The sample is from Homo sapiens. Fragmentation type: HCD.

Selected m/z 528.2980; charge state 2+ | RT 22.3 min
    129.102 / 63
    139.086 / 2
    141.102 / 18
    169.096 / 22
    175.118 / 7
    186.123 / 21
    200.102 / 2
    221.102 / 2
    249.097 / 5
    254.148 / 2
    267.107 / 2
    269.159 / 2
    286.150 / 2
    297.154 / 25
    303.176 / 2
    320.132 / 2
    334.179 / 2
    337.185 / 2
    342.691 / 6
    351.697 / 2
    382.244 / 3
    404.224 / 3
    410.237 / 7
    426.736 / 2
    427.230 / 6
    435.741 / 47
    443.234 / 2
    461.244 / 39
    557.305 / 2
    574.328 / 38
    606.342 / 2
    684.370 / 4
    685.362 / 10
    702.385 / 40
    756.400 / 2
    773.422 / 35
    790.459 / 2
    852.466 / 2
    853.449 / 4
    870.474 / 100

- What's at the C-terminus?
  Arginine [R].

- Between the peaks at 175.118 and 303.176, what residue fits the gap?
  Delta = 128.058; match: glutamine (Q) (residue mass 128.059).

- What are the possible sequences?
  GKPAQLGTQR [0.99]

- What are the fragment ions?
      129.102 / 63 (?)
    139.086 / 2 (?)
    141.102 / 18 (?)
    169.096 / 22 (b2-NH3+)
    175.118 / 7 (y1+)
    186.123 / 21 (b2+)
    200.102 / 2 (internal AQ)
    221.102 / 2 (?)
    249.097 / 5 (?)
    254.148 / 2 (?)
    267.107 / 2 (?)
    269.159 / 2 (?)
    286.150 / 2 (y2-NH3+)
    297.154 / 25 (internal PAQ)
    303.176 / 2 (y2+)
    320.132 / 2 (?)
    334.179 / 2 (?)
    337.185 / 2 (b4-NH3+)
    342.691 / 6 (y6-H2O++)
    351.697 / 2 (y6++)
    382.244 / 3 (?)
    404.224 / 3 (y3+)
    410.237 / 7 (internal PAQL)
    426.736 / 2 (y8-H2O++)
    427.230 / 6 (y8-NH3++)
    435.741 / 47 (y8++)
    443.234 / 2 (y4-H2O+)
    461.244 / 39 (y4+)
    557.305 / 2 (y5-NH3+)
    574.328 / 38 (y5+)
    606.342 / 2 (?)
    684.370 / 4 (y6-H2O+)
    685.362 / 10 (y6-NH3+)
    702.385 / 40 (y6+)
    756.400 / 2 (y7-NH3+)
    773.422 / 35 (y7+)
    790.459 / 2 (?)
    852.466 / 2 (y8-H2O+)
    853.449 / 4 (y8-NH3+)
    870.474 / 100 (y8+)

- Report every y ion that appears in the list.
  y1, y2, y3, y4, y5, y6, y7 and y8.

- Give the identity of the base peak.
  What appears at m/z 870.474 is y8+, namely the last 8 residues (PAQLGTQR), charge 1+.